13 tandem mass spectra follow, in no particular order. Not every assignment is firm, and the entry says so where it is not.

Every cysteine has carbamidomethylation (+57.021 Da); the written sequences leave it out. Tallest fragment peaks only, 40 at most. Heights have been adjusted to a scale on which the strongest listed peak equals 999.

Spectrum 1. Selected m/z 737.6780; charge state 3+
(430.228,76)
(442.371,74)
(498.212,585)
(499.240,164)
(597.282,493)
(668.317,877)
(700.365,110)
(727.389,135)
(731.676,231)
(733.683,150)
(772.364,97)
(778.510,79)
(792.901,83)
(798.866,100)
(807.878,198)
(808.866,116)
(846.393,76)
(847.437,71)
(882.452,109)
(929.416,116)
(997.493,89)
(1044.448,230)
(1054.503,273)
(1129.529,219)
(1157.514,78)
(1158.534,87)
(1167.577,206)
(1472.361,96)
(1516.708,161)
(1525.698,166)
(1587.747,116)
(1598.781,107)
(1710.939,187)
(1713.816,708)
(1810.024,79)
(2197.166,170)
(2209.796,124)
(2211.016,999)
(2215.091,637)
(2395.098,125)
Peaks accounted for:
m/z 498.212: y3
m/z 597.282: y4
m/z 668.317: y5
m/z 882.452: y6
m/z 997.493: y7
m/z 499.240: y7++
m/z 1054.503: y8
m/z 1167.577: y9
m/z 929.416: b8
m/z 1044.448: b9
m/z 1157.514: b10
m/z 772.364: b13++
m/z 807.878: b14++
m/z 1713.816: b15
m/z 1525.698: b13-H2O
m/z 798.866: b14-H2O++
m/z 1129.529: a10
m/z 731.676: prec-H2O+++
m/z 2211.016: prec
Candidate: VVHAFDMEDLGDK(hib)AVYCR (confidence 0.40)

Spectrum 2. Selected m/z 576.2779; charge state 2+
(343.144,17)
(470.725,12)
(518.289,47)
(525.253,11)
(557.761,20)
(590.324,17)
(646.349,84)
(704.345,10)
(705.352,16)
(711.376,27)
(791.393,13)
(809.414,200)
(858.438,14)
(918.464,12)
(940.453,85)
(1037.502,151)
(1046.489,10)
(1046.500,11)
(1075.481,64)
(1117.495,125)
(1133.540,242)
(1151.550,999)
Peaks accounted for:
m/z 518.289: y3
m/z 646.349: y4
m/z 809.414: y5
m/z 940.453: y6
m/z 470.725: y6++
m/z 1037.502: y7
m/z 343.144: b3
m/z 791.393: y5-H2O
m/z 1151.550: prec
Candidate: NPMYQK(hib)ER (confidence 0.85)
Calculated monoisotopic mass: 1150.5441 Da
Stretches of unproven order: K6-R8

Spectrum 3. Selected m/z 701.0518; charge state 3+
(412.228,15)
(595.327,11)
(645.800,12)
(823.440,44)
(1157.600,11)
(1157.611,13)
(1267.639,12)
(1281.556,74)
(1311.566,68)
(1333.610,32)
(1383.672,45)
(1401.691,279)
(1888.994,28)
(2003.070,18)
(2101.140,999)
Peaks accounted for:
m/z 823.440: y6
m/z 412.228: y6++
m/z 1888.994: y15
m/z 595.327: b10-H2O++
m/z 2101.140: prec
Candidate: VLQEHVK(hib)SVTAPYKYPR (confidence 0.35)

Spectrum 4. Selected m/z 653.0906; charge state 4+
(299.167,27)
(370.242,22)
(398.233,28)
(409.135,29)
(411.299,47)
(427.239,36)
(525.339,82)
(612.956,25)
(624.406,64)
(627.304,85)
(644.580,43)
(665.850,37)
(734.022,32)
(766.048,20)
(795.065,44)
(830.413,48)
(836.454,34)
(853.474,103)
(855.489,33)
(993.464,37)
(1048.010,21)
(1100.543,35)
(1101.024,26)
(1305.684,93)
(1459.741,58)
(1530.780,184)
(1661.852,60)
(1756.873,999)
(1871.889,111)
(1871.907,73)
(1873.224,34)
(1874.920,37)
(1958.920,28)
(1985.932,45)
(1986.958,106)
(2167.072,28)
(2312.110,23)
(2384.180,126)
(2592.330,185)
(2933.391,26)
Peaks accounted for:
m/z 665.850: y10++
m/z 1459.741: y11
m/z 1530.780: y12
m/z 830.413: y13++
m/z 1756.873: y14
m/z 1871.907: y15
m/z 1985.932: y16
m/z 993.464: y16++
m/z 2312.110: y19
m/z 795.065: y20+++
m/z 411.299: b4
m/z 525.339: b5
m/z 624.406: b6
m/z 853.474: b8
m/z 836.454: b8-NH3
m/z 1874.920: b16-H2O
Candidate: IIAINVNDPEAEK(hib)FHDIDDVKK (confidence 0.45) or IIAINVNDPEAEKFHDIDDVK(hib)K (confidence 0.40)
Localization is not certain.

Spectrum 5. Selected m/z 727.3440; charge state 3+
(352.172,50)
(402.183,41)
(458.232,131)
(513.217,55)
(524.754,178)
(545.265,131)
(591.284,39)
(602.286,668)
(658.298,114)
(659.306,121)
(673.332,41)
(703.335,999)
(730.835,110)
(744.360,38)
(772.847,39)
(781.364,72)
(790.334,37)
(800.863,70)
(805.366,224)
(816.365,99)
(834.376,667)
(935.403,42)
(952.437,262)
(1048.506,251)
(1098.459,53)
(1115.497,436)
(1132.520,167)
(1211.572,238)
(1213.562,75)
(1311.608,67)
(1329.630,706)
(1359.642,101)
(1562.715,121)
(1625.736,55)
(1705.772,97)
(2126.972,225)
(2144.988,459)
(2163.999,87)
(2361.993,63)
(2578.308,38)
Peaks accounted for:
m/z 458.232: y4
m/z 545.265: y5
m/z 602.286: y6
m/z 703.335: y7
m/z 352.172: y7++
m/z 658.298: b5
m/z 805.366: b6
m/z 952.437: b7
m/z 1115.497: b8
m/z 1329.630: b9
m/z 513.217: b4-NH3
m/z 935.403: b7-NH3
m/z 1098.459: b8-NH3
m/z 1311.608: b9-H2O
m/z 402.183: internal QCL
m/z 659.306: b5 isotope
Candidate: QQCLQFFYK(hib)M(ox)TGSPADR at M+1 (confidence 0.90)
Calculated monoisotopic mass: 2177.9874 Da
Stretches of unproven order: Q1-Q5, P14-R17

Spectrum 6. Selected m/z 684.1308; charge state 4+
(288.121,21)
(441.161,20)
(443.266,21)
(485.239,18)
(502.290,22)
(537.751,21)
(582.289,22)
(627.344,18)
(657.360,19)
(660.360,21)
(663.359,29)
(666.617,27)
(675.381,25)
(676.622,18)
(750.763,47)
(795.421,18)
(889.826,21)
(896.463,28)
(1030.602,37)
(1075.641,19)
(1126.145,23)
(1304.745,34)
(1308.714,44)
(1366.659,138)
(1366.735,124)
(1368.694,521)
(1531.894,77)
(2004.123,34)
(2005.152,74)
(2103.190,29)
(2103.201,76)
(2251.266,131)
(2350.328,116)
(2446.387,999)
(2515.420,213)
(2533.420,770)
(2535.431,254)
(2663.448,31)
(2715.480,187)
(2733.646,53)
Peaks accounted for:
m/z 1030.602: y8
m/z 1531.894: y12
m/z 2004.123: y16
m/z 2103.201: y17
m/z 750.763: y18+++
m/z 2446.387: y20
m/z 2533.420: y21
m/z 288.121: b3
m/z 1304.745: y10-NH3
m/z 2515.420: y21-H2O
m/z 443.266: internal PVFV
Candidate: AESPVFVQTDKPIYKPGQIVK(hib)FR (confidence 0.30)

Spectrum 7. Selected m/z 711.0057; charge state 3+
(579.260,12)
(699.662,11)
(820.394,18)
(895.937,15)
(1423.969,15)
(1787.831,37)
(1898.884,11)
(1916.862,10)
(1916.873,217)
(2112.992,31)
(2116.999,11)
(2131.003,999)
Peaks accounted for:
m/z 579.260: y4
m/z 820.394: y6
m/z 1787.831: y14
m/z 1916.862: y15
m/z 1898.884: y15-H2O
m/z 2131.003: prec
Candidate: TLEDEAK(hib)THEAQIQEM(ox)R (confidence 0.35)

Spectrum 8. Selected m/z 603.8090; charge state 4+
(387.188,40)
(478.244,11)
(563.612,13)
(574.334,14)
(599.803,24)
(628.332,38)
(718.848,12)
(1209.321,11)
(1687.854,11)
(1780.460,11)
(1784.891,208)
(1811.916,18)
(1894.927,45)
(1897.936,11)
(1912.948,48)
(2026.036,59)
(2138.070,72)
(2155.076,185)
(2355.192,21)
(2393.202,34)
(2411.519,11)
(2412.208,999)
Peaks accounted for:
m/z 1687.854: y15
m/z 1784.891: y16
m/z 1912.948: y17
m/z 2026.036: y18
m/z 2155.076: y19
m/z 2355.192: y20
m/z 387.188: b3
m/z 628.332: b5
m/z 1894.927: y17-H2O
m/z 2412.208: prec
m/z 478.244: internal PGSHV
Candidate: GK(lac)ELQPGSHVQSDKEIDAFVR (confidence 0.40)

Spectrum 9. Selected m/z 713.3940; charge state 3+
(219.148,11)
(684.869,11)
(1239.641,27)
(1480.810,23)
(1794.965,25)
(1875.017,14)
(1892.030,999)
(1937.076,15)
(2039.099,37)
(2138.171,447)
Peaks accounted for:
m/z 1239.641: y9
m/z 1480.810: y11
m/z 1794.965: y14
m/z 1892.030: y15
m/z 2039.099: y16
m/z 1875.017: y15-NH3
m/z 219.148: a2
m/z 2138.171: prec
Candidate: VFPSQVLKPFLENSK(hib)YR (confidence 0.35)

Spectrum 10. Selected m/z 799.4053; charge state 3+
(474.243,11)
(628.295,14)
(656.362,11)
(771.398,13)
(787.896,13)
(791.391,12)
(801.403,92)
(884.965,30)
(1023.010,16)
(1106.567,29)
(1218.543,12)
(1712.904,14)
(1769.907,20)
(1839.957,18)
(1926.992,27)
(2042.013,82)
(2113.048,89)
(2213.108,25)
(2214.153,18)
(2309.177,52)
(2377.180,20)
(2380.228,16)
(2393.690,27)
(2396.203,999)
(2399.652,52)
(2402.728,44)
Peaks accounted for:
m/z 656.362: y10++
m/z 884.965: y14++
m/z 1839.957: y15
m/z 1926.992: y16
m/z 2042.013: y17
m/z 2113.048: y18
m/z 1106.567: y19++
m/z 2309.177: y20
m/z 628.295: b7
m/z 2396.203: prec
Candidate: SPVADSAGWVDVDKETLQHK(hib)K (confidence 0.20) or SPVADSAGWVDVDK(hib)ETLQHKK (confidence 0.15)
Localization is not certain.

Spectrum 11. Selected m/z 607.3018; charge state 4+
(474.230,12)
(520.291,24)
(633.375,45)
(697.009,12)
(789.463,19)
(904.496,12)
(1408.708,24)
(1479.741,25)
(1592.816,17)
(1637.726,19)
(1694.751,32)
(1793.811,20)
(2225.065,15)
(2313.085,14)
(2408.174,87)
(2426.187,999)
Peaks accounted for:
m/z 520.291: y3
m/z 633.375: y4
m/z 789.463: y6
m/z 904.496: y7
m/z 1408.708: y11
m/z 1479.741: y12
m/z 1592.816: y13
m/z 697.009: y17+++
m/z 2313.085: y19
m/z 474.230: b8++
m/z 1637.726: b14
m/z 1694.751: b15
m/z 1793.811: b16
m/z 2426.187: prec
Candidate: LSHHACQIAHEHTDGVIK(hib)MR (confidence 0.90)
Calculated monoisotopic mass: 2425.1743 Da
Stretches of unproven order: S2-H3, H4-Q7, H10-T13, K18-R20

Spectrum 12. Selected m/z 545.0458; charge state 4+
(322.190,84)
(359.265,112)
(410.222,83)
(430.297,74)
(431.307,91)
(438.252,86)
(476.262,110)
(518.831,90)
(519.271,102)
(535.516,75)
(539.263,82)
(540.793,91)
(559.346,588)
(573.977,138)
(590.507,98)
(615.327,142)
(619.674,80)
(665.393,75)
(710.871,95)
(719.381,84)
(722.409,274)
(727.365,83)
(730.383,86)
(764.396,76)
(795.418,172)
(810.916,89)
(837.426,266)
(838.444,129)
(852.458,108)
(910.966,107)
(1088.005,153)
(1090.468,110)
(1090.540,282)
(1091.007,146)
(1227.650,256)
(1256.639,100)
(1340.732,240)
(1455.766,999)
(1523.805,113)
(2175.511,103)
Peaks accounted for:
m/z 359.265: y3
m/z 559.346: y5
m/z 722.409: y6
m/z 322.190: b3
m/z 476.262: b5
m/z 1227.650: b11
m/z 1340.732: b12
m/z 1455.766: b13
m/z 410.222: y7-H2O++
m/z 719.381: b13-H2O++
m/z 540.793: prec-NH3++++
Candidate: IHAGPITK(hib)HGEIDYEAIVK (confidence 0.35)

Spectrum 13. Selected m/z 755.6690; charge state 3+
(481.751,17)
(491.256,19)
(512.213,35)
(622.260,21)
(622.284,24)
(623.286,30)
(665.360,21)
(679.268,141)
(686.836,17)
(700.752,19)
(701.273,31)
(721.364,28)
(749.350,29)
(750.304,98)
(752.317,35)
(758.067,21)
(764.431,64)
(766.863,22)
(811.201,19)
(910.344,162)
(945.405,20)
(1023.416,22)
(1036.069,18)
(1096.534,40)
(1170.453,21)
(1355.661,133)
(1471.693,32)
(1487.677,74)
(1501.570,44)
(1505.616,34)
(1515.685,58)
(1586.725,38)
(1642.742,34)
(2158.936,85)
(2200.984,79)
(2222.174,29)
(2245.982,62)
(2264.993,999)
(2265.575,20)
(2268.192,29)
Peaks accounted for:
m/z 622.260: y6
m/z 679.268: y7
m/z 750.304: y8
m/z 910.344: y9
m/z 1023.416: y10
m/z 512.213: y10++
m/z 1170.453: y11
m/z 700.752: y13++
m/z 1501.570: y14
m/z 665.360: b5
m/z 764.431: b6
m/z 1355.661: b11
m/z 1515.685: b12
m/z 1586.725: b13
m/z 945.405: b16++
m/z 481.751: b8-H2O++
m/z 749.350: b12-H2O++
m/z 1487.677: a12
m/z 2264.993: prec
Candidate: AHIEK(hib)VTDDM(ox)LCAGDMDGGK (confidence 0.85)
Calculated monoisotopic mass: 2263.9759 Da
Stretches of unproven order: A1-K5, D15-M16, D17-K20

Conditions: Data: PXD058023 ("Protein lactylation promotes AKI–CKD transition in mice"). This one is from Mus musculus. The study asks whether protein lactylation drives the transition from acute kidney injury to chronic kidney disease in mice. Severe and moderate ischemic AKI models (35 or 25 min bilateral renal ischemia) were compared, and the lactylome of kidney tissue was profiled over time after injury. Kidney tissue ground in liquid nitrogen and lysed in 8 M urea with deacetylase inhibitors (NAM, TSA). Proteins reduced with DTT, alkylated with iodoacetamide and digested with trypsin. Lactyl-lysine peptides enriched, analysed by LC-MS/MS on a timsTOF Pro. Digestion was done with trypsin. Spectra from timsTOF Pro. Charge deconvolution was applied to those fragments whose charge was readable.